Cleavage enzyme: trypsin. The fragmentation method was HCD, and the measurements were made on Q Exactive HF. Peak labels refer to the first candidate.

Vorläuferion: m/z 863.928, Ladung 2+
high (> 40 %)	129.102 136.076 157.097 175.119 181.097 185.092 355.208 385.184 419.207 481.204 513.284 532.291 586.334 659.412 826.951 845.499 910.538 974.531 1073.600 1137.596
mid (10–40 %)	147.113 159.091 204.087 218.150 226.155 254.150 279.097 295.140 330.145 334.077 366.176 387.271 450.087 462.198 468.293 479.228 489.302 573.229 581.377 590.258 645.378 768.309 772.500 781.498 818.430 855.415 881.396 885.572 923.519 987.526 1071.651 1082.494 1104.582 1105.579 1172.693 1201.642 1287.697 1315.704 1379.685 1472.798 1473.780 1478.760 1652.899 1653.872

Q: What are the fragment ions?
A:
  175.119 y1+
  419.207 y3+
  532.291 y4+
  645.378 y5+
  845.499 y7+
  974.531 y8+
  1137.596 y9+
  1379.685 y11+
  185.092 b2+
  462.198 b4+
  590.258 b5+
  355.208 y3-CH4SO+
  468.293 y4-CH4SO+
  581.377 y5-CH4SO+
  781.498 y7-CH4SO+
  910.538 y8-CH4SO+
  1073.600 y9-CH4SO+
  1315.704 y11-CH4SO+
  1478.760 y12-CH4SO+
  330.145 b3-H2O+
  573.229 b5-NH3+
  157.097 a2+
  855.415 parent-NH3++
  136.076 immonium Y

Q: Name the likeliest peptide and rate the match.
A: SPYNQYESIILPM[Oxidation]R
How sure: secure, 99%

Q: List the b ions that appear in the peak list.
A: b2, b4 and b5.

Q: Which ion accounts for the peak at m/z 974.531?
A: At m/z 974.531: y8+, corresponding to the last 8 residues (ESIILPMR), charge 1+.

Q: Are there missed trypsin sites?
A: No site was missed.

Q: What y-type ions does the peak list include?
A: y1, y3, y4, y5, y7, y8, y9 and y11.